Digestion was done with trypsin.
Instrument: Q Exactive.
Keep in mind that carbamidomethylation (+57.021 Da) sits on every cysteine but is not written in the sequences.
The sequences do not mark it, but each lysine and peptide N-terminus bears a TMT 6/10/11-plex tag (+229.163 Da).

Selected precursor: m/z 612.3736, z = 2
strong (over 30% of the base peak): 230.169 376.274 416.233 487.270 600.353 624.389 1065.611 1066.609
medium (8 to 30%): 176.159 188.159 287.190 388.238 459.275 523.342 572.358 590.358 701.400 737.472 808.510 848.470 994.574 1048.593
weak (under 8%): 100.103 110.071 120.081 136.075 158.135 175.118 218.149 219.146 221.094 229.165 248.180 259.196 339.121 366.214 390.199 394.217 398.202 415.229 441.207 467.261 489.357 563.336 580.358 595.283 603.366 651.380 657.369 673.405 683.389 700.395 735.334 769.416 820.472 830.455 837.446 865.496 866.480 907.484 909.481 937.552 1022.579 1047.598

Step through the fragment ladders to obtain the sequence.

The precursor, m/z 612.3736 with charge state 2+, has neutral mass 1222.733 Da.

Starting from water plus a proton (19.018), the y series reads from the C-terminus:
y1 376.274: +357.256 = K(+229.16)
y2 523.342: +147.068 = F
y3 624.389: +101.047 = T
y4 737.472: +113.083 = L/I
y5 808.510: +71.038 = A
y6 937.552: +129.042 = E
Remainder from the last y ion to MH+: 286.19 = G with the terminal +229.16

b ions, from the N-terminus, starting at a proton (1.007):
b1 287.190: +286.183 = G with the terminal +229.16
b2 416.233: +129.043 = E
b3 487.270: +71.037 = A
b4 600.353: +113.083 = L/I
b5 701.400: +101.047 = T
b6 848.470: +147.070 = F
The gap from the last b ion to the whole peptide (MH+, less water) is 357.26, which corresponds to K(+229.16)

Record: peptide GEAITFK, matched; mass 1222.733 Da, calculated. The masses do not tell L from I, so that choice is not read from the ladders.

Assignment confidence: 99%
Interpreted peaks: y1 (376.274); y2 (523.342); y3 (624.389); y4 (737.472); y5 (808.510); y6 (937.552); b1 (287.190); b2 (416.233); b3 (487.270); b4 (600.353); b5 (701.400); b6 (848.470); b5-H2O (683.389); b6-H2O (830.455); a1 (259.196); a2 (388.238); a3 (459.275); a4 (572.358); a5 (673.405); a6 (820.472); precursor-H2O(2+) (603.366); imm. F (120.081); intact tag (230.169)